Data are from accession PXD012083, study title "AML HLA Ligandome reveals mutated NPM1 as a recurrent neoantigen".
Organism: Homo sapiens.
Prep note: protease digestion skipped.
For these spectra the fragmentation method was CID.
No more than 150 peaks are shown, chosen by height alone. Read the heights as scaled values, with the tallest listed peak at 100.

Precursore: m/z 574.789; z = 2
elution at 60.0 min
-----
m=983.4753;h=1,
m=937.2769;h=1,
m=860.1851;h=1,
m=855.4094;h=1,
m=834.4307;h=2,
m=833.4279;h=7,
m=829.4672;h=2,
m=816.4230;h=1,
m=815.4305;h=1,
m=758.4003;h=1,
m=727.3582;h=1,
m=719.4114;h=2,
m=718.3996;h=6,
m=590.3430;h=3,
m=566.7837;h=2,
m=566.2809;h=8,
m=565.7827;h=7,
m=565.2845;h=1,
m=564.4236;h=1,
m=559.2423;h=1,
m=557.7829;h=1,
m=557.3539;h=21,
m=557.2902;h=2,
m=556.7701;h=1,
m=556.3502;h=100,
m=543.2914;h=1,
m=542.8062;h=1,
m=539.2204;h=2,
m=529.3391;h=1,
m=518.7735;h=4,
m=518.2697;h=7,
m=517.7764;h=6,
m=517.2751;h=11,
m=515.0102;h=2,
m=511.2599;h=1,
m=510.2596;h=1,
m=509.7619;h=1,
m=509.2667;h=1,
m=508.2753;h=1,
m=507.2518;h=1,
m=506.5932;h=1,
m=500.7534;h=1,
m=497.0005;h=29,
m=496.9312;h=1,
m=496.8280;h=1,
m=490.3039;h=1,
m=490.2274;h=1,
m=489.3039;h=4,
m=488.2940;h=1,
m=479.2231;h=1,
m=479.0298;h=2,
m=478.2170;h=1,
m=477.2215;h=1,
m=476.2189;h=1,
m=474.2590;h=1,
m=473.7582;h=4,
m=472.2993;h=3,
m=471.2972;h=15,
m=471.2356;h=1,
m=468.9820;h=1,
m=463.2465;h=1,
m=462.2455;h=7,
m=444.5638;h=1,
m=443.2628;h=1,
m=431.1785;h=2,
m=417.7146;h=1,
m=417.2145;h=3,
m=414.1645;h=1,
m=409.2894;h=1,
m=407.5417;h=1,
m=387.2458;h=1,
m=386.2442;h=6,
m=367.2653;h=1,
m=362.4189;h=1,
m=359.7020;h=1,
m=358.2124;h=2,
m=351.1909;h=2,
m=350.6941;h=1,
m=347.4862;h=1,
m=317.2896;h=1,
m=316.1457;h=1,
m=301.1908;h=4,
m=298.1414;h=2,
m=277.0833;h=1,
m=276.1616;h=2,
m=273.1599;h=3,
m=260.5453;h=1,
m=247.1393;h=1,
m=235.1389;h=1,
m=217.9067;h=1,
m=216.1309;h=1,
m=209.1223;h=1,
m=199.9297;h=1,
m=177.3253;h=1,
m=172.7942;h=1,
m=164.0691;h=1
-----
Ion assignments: y2 = 276.1616, y3 = 462.2455, y4 = 590.3430, y5 = 718.3996, y5^2+ = 359.7020, y6 = 833.4279, y6^2+ = 417.2145, y7^2+ = 473.7582, y8^2+ = 517.2751, b3 = 316.1457, b4 = 431.1785, b5 = 559.2423, y5-H2O^2+ = 350.6941, y5-NH3^2+ = 351.1909, y8-H2O^2+ = 508.2753, b3-H2O = 298.1414, b7-H2O = 855.4094, prec-H2O^2+ = 565.7827, prec-NH3^2+ = 566.2809, y6^2+ iso1 = 417.7146, y3 iso1 = 463.2465, y7^2+ iso1 = 474.2590, y8^2+ iso1 = 517.7764, prec-NH3^2+ iso1 = 566.7837, y6 iso1 = 834.4307
Likeliest peptide: DSIDQKWTR, confident
Chemical formula: C49H77N15O17
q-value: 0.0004
Taxon: Homo sapiens
Precursor neutral mass: 1147.563 Da
Order not shown by the fragments: T8-R9